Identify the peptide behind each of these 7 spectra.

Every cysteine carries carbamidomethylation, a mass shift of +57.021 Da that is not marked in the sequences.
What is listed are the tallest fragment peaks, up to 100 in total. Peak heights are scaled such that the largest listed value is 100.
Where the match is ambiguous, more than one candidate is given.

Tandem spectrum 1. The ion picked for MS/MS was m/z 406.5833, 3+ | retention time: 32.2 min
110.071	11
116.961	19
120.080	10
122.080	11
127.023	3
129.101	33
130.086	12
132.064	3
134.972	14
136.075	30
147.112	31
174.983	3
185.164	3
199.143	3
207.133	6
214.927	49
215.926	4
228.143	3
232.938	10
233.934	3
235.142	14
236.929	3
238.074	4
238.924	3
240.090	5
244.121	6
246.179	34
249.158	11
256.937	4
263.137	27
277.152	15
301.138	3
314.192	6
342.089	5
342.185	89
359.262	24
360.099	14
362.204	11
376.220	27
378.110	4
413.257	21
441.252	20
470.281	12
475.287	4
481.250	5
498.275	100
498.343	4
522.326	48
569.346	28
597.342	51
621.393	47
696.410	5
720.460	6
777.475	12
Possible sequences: {"RANVGVVYLVK": 0.99}
Theoretical neutral mass: 1216.7292 Da
Share of listed intensity explained: 78%
Protein's organism: Vibrio cholerae
Interpreted peaks: y1-H2O = 129.101 | y1-NH3 = 130.086 | Y immonium = 136.075 | y1 = 147.112 | int(VV) = 199.143 | b2 = 228.143 | int(VY-CO) = 235.142 | y2 = 246.179 | int(YL-CO) = 249.158 | int(VY) = 263.137 | int(YL) = 277.152 | a3 = 314.192 | b3 = 342.185 | y3 = 359.262 | int(VVY) = 362.204 | int(VYL) = 376.220 | a4 = 413.257 | b4 = 441.252 | a5 = 470.281 | int(VVYL) = 475.287 | b5-NH3 = 481.250 | b5 = 498.275 | y4 = 522.326 | a6 = 569.346 | b6 = 597.342 | y5 = 621.393 | b7 = 696.410 | y6 = 720.460 | y7 = 777.475

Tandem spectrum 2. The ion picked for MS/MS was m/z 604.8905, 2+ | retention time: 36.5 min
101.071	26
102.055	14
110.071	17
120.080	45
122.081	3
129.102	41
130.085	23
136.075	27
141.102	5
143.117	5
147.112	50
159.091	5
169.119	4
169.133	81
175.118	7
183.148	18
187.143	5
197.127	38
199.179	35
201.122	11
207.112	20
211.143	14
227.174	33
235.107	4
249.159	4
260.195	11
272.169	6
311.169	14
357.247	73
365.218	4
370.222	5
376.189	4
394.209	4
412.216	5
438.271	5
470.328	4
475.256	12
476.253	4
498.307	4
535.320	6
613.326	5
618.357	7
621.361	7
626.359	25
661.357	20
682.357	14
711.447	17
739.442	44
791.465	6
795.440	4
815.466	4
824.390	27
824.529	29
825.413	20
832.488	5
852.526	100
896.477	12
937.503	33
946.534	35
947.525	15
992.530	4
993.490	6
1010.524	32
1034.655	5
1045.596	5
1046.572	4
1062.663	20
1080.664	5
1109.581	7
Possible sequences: {"RVEIQILPLK": 0.99}
Theoretical neutral mass: 1207.7652 Da
Share of listed intensity explained: 41%
Protein's organism: Vibrio cholerae
Interpreted peaks: Q immonium = 101.071 | E immonium = 102.055 | y1-H2O = 129.102 | y1-NH3 = 130.085 | y1 = 147.112 | y2 = 260.195 | y3 = 357.247 | b6²⁺ = 370.222 | y4 = 470.328 | b4 = 498.307 | b5 = 626.359 | a6 = 711.447 | b6 = 739.442 | a7 = 824.529 | b7 = 852.526 | y9-H2O = 1034.655 | b9 = 1062.663

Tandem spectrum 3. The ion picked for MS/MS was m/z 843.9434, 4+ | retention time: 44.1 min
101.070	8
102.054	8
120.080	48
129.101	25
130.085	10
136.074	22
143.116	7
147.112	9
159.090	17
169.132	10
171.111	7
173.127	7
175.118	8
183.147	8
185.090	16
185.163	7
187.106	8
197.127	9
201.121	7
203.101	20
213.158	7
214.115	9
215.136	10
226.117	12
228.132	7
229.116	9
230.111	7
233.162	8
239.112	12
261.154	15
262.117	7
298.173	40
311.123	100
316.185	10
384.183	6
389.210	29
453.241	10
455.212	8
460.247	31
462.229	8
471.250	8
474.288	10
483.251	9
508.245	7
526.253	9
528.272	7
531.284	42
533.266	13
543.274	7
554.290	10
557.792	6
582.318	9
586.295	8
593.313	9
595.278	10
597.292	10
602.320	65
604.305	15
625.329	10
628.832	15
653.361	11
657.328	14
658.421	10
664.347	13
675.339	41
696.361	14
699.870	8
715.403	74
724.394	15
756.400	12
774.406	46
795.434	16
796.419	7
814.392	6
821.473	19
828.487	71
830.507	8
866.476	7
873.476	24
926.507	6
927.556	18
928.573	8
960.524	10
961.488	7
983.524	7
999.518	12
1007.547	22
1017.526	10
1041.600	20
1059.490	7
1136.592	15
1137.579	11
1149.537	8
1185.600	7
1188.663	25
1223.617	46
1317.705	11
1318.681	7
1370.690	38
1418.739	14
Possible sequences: {"FGVSAAAAVVSGPAAAAAVEEQTEFNVILAAAGANK": 0.99}
Theoretical neutral mass: 3371.7361 Da
Share of listed intensity explained: 51%
Protein's organism: Vibrio cholerae
Interpreted peaks: Q immonium = 101.070 | E immonium = 102.054 | F immonium = 120.080 | y1-H2O = 129.101 | y1-NH3 = 130.085 | int(AV-CO) = 143.116 | y1 = 147.112 | int(AV) = 171.111 | int(VI-CO) = 185.163 | int(VS) = 187.106 | int(VE-CO) = 201.121 | int(VI) = 213.158 | int(NV) = 214.115 | int(GPA) = 226.117 | int(VE) = 229.116 | int(QT) = 230.111 | y2 = 261.154 | int(FN) = 262.117 | y4 = 389.210 | int(PAAAAA) = 453.241 | y5 = 460.247 | b5 = 462.229 | y6 = 531.284 | b6 = 533.266 | b7-H2O = 586.295 | y7 = 602.320 | b7 = 604.305 | b8-H2O = 657.328 | b8 = 675.339 | y8 = 715.403 | b9-H2O = 756.400 | b9 = 774.406 | y9 = 828.487 | b10 = 873.476 | y10 = 927.556 | b12-H2O = 999.518 | b12 = 1017.526 | y11 = 1041.600 | y12 = 1188.663 | y13 = 1317.705 | y14 = 1418.739

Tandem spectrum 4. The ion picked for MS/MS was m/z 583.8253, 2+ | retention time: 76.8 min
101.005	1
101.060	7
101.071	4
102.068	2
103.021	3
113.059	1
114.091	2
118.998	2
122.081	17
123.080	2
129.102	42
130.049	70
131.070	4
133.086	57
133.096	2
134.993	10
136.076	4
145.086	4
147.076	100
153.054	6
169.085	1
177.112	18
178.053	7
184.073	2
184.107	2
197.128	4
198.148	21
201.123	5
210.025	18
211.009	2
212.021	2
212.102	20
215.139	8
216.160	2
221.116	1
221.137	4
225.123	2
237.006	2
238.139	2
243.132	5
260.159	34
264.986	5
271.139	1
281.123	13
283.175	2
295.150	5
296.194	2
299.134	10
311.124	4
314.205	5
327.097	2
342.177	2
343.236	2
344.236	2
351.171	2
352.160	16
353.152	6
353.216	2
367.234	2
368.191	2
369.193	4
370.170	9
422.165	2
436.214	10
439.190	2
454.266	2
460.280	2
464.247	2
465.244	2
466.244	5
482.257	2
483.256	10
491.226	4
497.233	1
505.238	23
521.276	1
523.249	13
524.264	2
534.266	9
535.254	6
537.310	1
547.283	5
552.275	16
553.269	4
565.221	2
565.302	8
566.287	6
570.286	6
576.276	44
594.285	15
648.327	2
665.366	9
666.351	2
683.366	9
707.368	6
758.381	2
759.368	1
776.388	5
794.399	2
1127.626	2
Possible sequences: {"[Gln->pyro-Glu]-QLPNSAISLLQ": 0.99}
Theoretical neutral mass: 1165.6343 Da
Share of listed intensity explained: 47%
Protein's organism: Vibrio cholerae
Interpreted peaks: Q immonium = 101.071 | y1-NH3 = 130.049 | y1 = 147.076 | a2 = 197.128 | b2 = 225.123 | y2-NH3 = 243.132 | y2 = 260.159 | int(PNS-H2O) = 281.123 | int(ISL-H2O) = 296.194 | int(PNS) = 299.134 | int(ISL) = 314.205 | int(PNSA) = 370.170 | b4 = 436.214 | int(PNSAI) = 483.256 | b5-H2O = 505.238 | b5 = 523.249 | a6 = 566.287 | int(PNSAIS) = 570.286 | b6-H2O = 576.276 | b6 = 594.285 | b7 = 707.368 | b8-H2O = 776.388 | b8 = 794.399

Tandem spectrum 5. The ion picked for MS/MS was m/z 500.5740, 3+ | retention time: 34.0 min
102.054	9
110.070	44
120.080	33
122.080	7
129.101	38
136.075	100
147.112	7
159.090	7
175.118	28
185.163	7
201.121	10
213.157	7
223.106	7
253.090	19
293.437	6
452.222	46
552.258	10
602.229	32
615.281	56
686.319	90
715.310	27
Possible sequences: {"YWHDLVAYNYR": 0.99}
Theoretical neutral mass: 1498.6993 Da
Share of listed intensity explained: 79%
Interpreted peaks: H immonium = 110.070 | Y immonium = 136.075 | W immonium = 159.090 | y1 = 175.118 | int(LV-CO) = 185.163 | int(LV) = 213.157 | int(HD) = 253.090 | y3 = 452.222 | b4 = 602.229 | y4 = 615.281 | y5 = 686.319 | b5 = 715.310

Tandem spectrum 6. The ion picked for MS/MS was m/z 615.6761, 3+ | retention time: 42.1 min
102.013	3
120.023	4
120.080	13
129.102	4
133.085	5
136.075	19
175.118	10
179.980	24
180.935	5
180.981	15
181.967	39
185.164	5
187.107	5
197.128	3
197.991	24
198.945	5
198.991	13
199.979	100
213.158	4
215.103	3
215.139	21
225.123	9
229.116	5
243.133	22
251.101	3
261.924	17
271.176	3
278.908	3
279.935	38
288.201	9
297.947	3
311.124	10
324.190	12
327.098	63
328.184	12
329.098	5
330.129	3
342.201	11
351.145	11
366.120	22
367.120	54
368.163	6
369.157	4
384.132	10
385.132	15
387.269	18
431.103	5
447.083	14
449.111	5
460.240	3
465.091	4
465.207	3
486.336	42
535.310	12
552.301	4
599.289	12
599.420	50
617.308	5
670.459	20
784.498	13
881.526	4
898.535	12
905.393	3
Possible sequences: {"ELVLDVDYNNALVVIR": 0.99}
Theoretical neutral mass: 1844.0044 Da
Share of listed intensity explained: 32%
Protein's organism: Vibrio cholerae
Interpreted peaks: Y immonium = 136.075 | y1 = 175.118 | a2 = 215.139 | b2-H2O = 225.123 | b2 = 243.133 | y2-NH3 = 271.176 | y2 = 288.201 | b3-H2O = 324.190 | int(VLD) = 328.184 | int(DVD) = 330.129 | b3 = 342.201 | y3 = 387.269 | y4 = 486.336 | b5-H2O = 552.301 | y5 = 599.420 | y6 = 670.459 | y7 = 784.498 | y8 = 898.535

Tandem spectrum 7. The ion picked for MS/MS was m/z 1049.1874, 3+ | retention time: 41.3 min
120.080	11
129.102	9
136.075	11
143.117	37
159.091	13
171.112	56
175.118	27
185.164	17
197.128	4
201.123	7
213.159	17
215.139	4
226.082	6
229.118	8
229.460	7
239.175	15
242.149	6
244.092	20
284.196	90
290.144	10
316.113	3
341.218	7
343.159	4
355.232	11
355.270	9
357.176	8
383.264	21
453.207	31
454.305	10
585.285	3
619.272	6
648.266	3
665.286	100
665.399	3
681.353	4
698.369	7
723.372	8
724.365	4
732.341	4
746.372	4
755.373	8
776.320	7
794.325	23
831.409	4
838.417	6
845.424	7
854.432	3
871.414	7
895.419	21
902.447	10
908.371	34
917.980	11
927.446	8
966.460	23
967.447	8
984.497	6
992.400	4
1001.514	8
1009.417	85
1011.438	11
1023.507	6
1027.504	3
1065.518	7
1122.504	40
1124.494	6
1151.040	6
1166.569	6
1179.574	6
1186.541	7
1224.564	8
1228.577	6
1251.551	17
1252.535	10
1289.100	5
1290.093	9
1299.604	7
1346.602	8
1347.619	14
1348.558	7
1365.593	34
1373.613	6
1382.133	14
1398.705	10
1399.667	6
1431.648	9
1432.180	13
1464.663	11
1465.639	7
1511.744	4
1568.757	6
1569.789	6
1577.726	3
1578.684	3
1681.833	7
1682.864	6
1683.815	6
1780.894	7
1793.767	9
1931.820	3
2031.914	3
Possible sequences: {"AVIVADEFGVITHSELVNEITNEPDYDR": 0.99}
Theoretical neutral mass: 3144.5251 Da
Share of listed intensity explained: 67%
Protein's organism: Vibrio cholerae
Interpreted peaks: F immonium = 120.080 | Y immonium = 136.075 | a2 = 143.117 | b2 = 171.112 | y1 = 175.118 | int(VI-CO) = 185.164 | int(IT-H2O) = 197.128 | int(VI) = 213.159 | int(IT) = 215.139 | int(NE-H2O) = 226.082 | int(NE) = 244.092 | b3 = 284.196 | y2 = 290.144 | int(ADE) = 316.113 | int(VNE) = 343.159 | a4 = 355.270 | int(NEI) = 357.176 | b4 = 383.264 | y3 = 453.207 | b5 = 454.305 | y5-NH3 = 648.266 | y5 = 665.286 | b7 = 698.369 | y6-H2O = 776.320 | y6 = 794.325 | b8 = 845.424 | b9 = 902.447 | y7 = 908.371 | y8-NH3 = 992.400 | b10 = 1001.514 | y8 = 1009.417 | y9 = 1122.504 | y20²⁺ = 1151.040 | y21²⁺ = 1224.564 | y10 = 1251.551 | y22²⁺ = 1289.100 | y23²⁺ = 1346.602 | y11-NH3 = 1348.558 | y11 = 1365.593 | y24-NH3²⁺ = 1373.613 | y24²⁺ = 1382.133 | y25²⁺ = 1431.648 | y12 = 1464.663 | y13 = 1577.726 | y17 = 2031.914

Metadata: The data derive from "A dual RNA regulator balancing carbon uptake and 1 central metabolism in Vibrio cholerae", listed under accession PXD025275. Organism: Vibrio cholerae O1 biovar El Tor str. N16961. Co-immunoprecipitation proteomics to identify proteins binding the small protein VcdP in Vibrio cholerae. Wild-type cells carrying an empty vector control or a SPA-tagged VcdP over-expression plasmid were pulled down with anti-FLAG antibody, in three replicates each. Anti-FLAG co-immunoprecipitation from mid-log LB cultures; SP3 cleanup, reduction, alkylation, trypsin digestion; nanoLC on Acclaim PepMap C18 (50 cm) coupled to Q Exactive Plus; Proteome Discoverer SequestHT search. Conditions of this sample: material: cell lysate immunoprecipitate; genotype: wild type with SPA-tagged vcdP over-expression plasmid; treatment: anti-FLAG pull-down; medium: LB; time: mid-log phase. The enzyme used for digestion was trypsin. The peptide ions were fragmented by HCD; the mass spectrometer was Q Exactive Plus.